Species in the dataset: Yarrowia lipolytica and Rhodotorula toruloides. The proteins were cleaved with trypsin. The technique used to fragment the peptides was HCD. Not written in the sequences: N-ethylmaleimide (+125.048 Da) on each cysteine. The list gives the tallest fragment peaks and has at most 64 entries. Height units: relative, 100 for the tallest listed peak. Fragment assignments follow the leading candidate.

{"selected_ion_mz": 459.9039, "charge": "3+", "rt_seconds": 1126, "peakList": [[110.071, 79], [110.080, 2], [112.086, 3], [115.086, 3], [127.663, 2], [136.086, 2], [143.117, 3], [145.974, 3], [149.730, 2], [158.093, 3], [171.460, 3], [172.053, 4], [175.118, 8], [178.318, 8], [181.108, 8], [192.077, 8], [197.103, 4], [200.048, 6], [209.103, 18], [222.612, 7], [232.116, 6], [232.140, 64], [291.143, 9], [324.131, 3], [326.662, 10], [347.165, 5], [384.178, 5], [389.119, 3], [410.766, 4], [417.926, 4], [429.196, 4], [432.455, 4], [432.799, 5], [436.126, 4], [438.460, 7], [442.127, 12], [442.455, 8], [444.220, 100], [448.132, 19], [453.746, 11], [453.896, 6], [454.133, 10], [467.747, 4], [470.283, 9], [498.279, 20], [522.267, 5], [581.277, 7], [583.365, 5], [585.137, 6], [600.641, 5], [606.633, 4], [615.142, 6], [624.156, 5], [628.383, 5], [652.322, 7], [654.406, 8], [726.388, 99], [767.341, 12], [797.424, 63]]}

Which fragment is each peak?
y1: 175.118
y2: 232.140
y3: 347.165
y4: 444.220
y4²⁺: 222.612
y5: 581.277
y5²⁺: 291.143
y6: 652.322
y6²⁺: 326.662
y7: 767.341
y7²⁺: 384.178
b5: 498.279
b7: 726.388
b8: 797.424
b9²⁺: 467.747
y1-NH3: 158.093
b2-NH3: 197.103
a5: 470.283
precursor-H2O³⁺: 453.896
internal AH-CO: 181.108
internal AH: 209.103
internal DAH: 324.131
Imm-H: 110.071
Imm-R-NH3: 112.086

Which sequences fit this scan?
GRVNAIDAHPDGR
Probability: 0.99

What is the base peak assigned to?
The ion y4 gives the peak at m/z 444.220; it corresponds to the last 4 residues (PDGR), charge 1+.